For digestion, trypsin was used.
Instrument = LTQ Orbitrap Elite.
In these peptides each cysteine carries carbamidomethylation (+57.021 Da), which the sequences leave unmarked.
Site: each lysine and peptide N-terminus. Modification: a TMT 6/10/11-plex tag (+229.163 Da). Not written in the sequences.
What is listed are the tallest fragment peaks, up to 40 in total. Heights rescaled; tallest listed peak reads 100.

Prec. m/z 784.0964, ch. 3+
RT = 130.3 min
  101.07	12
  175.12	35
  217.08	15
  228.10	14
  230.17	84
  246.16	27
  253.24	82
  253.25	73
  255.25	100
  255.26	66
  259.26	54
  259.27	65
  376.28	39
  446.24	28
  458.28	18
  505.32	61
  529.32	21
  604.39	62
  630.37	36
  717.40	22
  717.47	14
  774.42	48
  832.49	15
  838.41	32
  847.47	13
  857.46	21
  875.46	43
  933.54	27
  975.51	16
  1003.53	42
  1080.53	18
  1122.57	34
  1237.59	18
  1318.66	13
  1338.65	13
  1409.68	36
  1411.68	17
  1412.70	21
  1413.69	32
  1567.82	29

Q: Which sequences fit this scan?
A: VEATSGTQVTDVTDIVEK - almost certain, 99%

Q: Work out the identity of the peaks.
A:
| m/z | ion |
|---|---|
| 376.28 | y1 |
| 505.32 | y2 |
| 604.39 | y3 |
| 717.47 | y4 |
| 832.49 | y5 |
| 933.54 | y6 |
| 458.28 | b2 |
| 529.32 | b3 |
| 630.37 | b4 |
| 717.40 | b5 |
| 774.42 | b6 |
| 875.46 | b7 |
| 1003.53 | b8 |
| 1318.66 | b11 |
| 857.46 | b7-H2O |
| 847.47 | a7 |
| 101.07 | immonium Q |
| 230.17 | tag ion |